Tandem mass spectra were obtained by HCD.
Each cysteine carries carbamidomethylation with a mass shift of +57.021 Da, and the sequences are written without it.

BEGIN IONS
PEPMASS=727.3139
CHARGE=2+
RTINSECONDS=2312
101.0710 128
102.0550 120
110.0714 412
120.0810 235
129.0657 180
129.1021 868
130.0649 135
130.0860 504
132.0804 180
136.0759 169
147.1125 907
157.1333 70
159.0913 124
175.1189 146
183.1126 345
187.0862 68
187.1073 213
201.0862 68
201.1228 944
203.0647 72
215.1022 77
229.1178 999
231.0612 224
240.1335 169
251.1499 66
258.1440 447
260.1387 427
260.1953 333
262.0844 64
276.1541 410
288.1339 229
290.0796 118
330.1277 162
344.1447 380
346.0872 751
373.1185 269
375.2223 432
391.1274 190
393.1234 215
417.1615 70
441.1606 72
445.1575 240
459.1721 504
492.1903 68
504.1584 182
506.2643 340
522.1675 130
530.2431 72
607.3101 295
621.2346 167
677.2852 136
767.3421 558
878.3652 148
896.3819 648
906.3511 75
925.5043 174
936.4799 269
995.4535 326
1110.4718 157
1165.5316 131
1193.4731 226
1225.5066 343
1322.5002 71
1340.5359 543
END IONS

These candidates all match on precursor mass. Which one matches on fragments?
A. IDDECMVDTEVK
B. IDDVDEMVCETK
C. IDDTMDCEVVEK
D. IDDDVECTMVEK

D, IDDDVECTMVEK. Counting the matched b and y ions gives 7 for A, 8 for B, 8 for C and 14 for D.

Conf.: almost certain, 99%
Interpreted peaks: imm(E) (102.0550), y1-18 (129.1021), y1-17 (130.0860), y1 (147.1125), internal DV-28 (187.1073), a2 (201.1228), internal DD-28 (203.0647), internal DV (215.1022), b2 (229.1178), internal DD (231.0612), y2-18 (258.1440), internal CT (262.0844), y2 (276.1541), internal EC (290.0796), internal DDV (330.1277), b3 (344.1447), internal DDD (346.0872), internal ECT-18 (373.1185), y3 (375.2223), internal ECT (391.1274), internal CTM (393.1234), b4-18 (441.1606), internal DDDV (445.1575), b4 (459.1721), internal CTMV (492.1903), y4 (506.2643), internal ECTM (522.1675), y5 (607.3101), y6 (767.3421), y7-18 (878.3652), y7 (896.3819), y8 (995.4535), y9 (1110.4718), y10 (1225.5066), y11 (1340.5359)